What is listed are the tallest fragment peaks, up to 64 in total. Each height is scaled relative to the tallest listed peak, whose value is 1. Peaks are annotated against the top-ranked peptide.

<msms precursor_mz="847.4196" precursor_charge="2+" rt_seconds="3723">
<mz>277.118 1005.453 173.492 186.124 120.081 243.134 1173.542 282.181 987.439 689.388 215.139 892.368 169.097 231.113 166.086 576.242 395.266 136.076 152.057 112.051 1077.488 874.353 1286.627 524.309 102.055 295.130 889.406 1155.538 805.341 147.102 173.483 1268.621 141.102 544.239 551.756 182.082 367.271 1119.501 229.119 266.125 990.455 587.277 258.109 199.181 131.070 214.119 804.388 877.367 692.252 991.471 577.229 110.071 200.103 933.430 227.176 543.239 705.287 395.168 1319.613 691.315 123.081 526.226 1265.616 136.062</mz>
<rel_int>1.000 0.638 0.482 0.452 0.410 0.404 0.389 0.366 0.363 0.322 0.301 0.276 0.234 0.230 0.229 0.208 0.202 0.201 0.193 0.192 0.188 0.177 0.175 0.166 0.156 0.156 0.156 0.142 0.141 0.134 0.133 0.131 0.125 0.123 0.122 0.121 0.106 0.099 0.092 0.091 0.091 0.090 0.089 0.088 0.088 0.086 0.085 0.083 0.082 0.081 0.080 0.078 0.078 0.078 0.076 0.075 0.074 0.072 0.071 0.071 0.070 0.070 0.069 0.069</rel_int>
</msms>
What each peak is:
277.118	y2-H2O
1005.453	b9
120.081	imm. F
1173.542	b11
282.181	int(LPA)
987.439	b9-H2O
689.388	y6
892.368	b8
166.086	y1
395.266	int(LPAL)
874.353	b8-H2O
1286.627	b12
524.309	int(PALLE)
102.055	imm. E
295.130	y2
1155.538	b11-H2O
805.341	b7
1268.621	b12-H2O
543.239	b5
Hits: {"IGDQEFDSLPALLEF": 0.99}
Modified residues: none
Theoretical neutral mass: 1692.8247 Da
Precursor mass error: -0.0 ppm
Cleavages seen: 8 of 14
Protein match: Adapter molecule crk (CRK, P46108)
Position in protein: 89-103
Precursor neutral mass: 1692.825 Da
Residues the ladder does not order: I1-E5, F6-D7, P10-A11

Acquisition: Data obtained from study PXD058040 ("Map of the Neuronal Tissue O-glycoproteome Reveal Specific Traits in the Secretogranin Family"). Source species: Homo sapiens. Experimental condition: strain: SH-SY5Y; material: conditioned culture medium (secretome); genotype: wild type; medium: serum-free RPMI. For digestion, trypsin was used. Instrument = Orbitrap Fusion; fragmentation = HCD.